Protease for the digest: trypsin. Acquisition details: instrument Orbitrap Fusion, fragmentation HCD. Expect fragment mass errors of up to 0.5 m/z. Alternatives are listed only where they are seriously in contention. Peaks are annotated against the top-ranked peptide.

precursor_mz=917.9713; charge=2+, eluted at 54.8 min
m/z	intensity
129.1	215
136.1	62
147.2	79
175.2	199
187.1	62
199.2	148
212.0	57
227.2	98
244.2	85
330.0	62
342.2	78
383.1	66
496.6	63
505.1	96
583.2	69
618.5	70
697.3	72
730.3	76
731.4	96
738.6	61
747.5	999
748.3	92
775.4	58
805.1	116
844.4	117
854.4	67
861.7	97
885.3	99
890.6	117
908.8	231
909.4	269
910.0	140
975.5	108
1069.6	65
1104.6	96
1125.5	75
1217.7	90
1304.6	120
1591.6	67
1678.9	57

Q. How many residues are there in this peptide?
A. Its length is 16 residues.

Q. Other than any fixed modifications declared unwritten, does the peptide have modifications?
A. Negative.

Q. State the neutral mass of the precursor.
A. Computed: 1833.928 Da. Method: (m/z − 1.00728) × 2.

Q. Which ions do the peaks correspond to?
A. 175.2 -> y1 +R; 505.1 -> y4 +SSR; 748.3 -> y6 +NE; 747.5 -> y13++; 805.1 -> y14++ +D; 861.7 -> y15++ +L; 227.2 -> b2 +IL; 342.2 -> b3 +D; 730.3 -> y6-H2O; 731.4 -> y6-NH3; 844.4 -> y7-NH3; 975.5 -> y8-NH3; 1104.6 -> y9-NH3; 1217.7 -> y10-NH3; 1304.6 -> y11-NH3; 1591.6 -> y14-NH3; 583.2 -> b6-H2O; 1069.6 -> b10-H2O; 199.2 -> a2; 908.8 -> prec-H2O++

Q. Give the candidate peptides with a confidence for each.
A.
#1 ILDTASLEMLNESSRR (confidence 99%)

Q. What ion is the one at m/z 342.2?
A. m/z 342.2 is identified as b3, representing the first 3 residues (ILD), charge 1+.

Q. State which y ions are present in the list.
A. y1, y4, y6, y13, y14 and y15.